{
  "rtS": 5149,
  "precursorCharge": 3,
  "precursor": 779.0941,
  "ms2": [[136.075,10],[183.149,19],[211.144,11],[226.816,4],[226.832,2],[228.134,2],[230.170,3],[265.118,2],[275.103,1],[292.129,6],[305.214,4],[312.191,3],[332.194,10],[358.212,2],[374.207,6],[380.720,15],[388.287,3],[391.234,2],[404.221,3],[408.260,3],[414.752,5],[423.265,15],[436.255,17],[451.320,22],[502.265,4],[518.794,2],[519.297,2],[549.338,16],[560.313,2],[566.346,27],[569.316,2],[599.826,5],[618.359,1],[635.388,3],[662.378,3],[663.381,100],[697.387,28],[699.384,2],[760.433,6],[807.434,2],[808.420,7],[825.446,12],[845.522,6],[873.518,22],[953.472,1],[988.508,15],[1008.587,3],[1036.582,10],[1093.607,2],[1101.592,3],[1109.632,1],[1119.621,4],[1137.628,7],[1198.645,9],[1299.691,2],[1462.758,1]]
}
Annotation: 451.32 [y1] | 566.35 [y2] | 697.39 [y3] | 825.45 [y4] | 988.51 [y5] | 1101.59 [y6] | 1198.65 [y7] | 599.83 [y7^2+] | 1299.69 [y8] | 1462.76 [y9] | 436.26 [b1] | 549.34 [b2] | 663.38 [b3] | 760.43 [b4] | 873.52 [b5] | 1036.58 [b6] | 1137.63 [b7] | 807.43 [y4-18] | 808.42 [y4-17] | 404.22 [y4-18^2+] | 1119.62 [b7-18] | 408.26 [a1] | 635.39 [a3] | 845.52 [a5] | 1008.59 [a6] | 1109.63 [a7] | 183.15 [internal-PI-28] | 211.14 [internal-PI] | 228.13 [internal-IN] | 265.12 [internal-YT] | 292.13 [internal-YQ] | 312.19 [internal-TPI] | 374.21 [internal-PIY] | 502.27 [internal-PIYQ] | 136.08 [Imm-Y] | 305.21 [whole tag]
Possible peptides: {"[+304.2071]-MINPIYTPIYQMDK[+304.2071]": "very high"}
PTMs: a TMTpro tag on the N-terminus and a TMTpro tag on K14 | Molecular formula: C95[13C]14H173N19[15N]4O28S2 | Bond coverage: 13 of 13 | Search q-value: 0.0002 | Source protein: KAP NTPase domain-containing protein (Bd0194, Q6MR98) | Species: Bdellovibrio bacteriovorus | Precursor neutral mass: 2334.260 Da

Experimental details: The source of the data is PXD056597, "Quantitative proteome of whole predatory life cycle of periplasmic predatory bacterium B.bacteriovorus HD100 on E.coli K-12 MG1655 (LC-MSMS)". Material from Bdellovibrio bacteriovorus HD100 was analysed. Recorded for this sample: strain: HD100 and K-12 MG1655; material: cell pellet; genotype: wild type; medium: Ca/HEPES buffer. Protease: trypsin. The instrument was Orbitrap Fusion Lumos.